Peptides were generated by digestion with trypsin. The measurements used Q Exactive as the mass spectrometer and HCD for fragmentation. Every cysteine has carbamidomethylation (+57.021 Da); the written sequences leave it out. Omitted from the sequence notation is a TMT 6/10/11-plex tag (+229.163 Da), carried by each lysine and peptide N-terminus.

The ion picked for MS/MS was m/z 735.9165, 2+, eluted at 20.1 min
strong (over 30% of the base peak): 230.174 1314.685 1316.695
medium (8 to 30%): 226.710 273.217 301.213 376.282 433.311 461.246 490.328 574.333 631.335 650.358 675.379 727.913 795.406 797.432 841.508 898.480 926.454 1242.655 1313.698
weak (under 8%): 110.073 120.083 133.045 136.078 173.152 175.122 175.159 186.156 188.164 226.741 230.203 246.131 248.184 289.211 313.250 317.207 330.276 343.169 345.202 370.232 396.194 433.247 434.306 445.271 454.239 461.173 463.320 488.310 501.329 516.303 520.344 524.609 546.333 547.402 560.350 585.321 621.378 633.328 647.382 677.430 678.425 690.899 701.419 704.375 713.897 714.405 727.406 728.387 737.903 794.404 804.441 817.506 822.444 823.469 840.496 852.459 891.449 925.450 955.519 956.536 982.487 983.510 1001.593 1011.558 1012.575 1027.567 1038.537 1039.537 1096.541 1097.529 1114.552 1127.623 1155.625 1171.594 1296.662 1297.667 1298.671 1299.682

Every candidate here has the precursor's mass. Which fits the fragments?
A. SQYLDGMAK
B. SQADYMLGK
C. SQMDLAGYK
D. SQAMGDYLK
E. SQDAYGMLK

Answer B: SQADYMLGK.

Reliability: 99%
Labelled peaks:
376.282,y1
433.311,y2
677.430,y4
840.496,y5
955.519,y6
317.207,b1
445.271,b2
516.303,b3
631.335,b4
794.404,b5
925.450,b6
1038.537,b7
823.469,y5-NH3
289.211,a1
488.310,a3
727.406,parent-NH3++
136.078,imm(Y)
230.174,intact tag
727.913,parent-NH3++ isotope